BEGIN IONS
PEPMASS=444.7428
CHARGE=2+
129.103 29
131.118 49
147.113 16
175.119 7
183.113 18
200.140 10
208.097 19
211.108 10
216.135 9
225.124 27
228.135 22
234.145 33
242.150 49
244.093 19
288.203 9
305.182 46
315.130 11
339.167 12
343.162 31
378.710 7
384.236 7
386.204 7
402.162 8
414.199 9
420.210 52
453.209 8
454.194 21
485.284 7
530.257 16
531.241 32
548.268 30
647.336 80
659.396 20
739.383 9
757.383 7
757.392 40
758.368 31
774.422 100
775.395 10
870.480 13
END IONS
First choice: LQVQDASK - 0.99
Modified residues: none
Mass error: -0.2 ppm
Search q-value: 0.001
Peptide ends: one end was not made by the enzyme
Peak labels:
* 129.103 = y(1)-H2O
* 147.113 = y(1)
* 200.140 = int QV-CO
* 216.135 = y(2)-H2O
* 225.124 = b(2)-NH3
* 228.135 = int QV
* 234.145 = y(2)
* 242.150 = b(2)
* 244.093 = int QD
* 305.182 = y(3)
* 315.130 = int QDA
* 343.162 = int VQD
* 402.162 = int QDAS
* 414.199 = int VQDA
* 420.210 = y(4)
* 530.257 = y(5)-H2O
* 531.241 = y(5)-NH3
* 548.268 = y(5)
* 647.336 = y(6)
* 757.383 = y(7)-H2O
* 758.368 = y(7)-NH3
* 775.395 = y(7)

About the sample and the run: Organism(s): Caenorhabditis elegans. Experimental condition: strain: syp-4::ha(ie29); gfp::cosa-1(meIs8); genotype: HA-tagged SYP-4, GFP-tagged COSA-1; material: meiotic nuclei from germline; time: young adult (48 hours after L1); medium: peptone-enriched nematode growth medium with E. coli OP50; treatment: bait: anti-HA antibody (SYP-4::HA); extract: anti-HA immunoprecipitation, in-gel digestion. Proteins were subjected to digestion with chymotrypsin.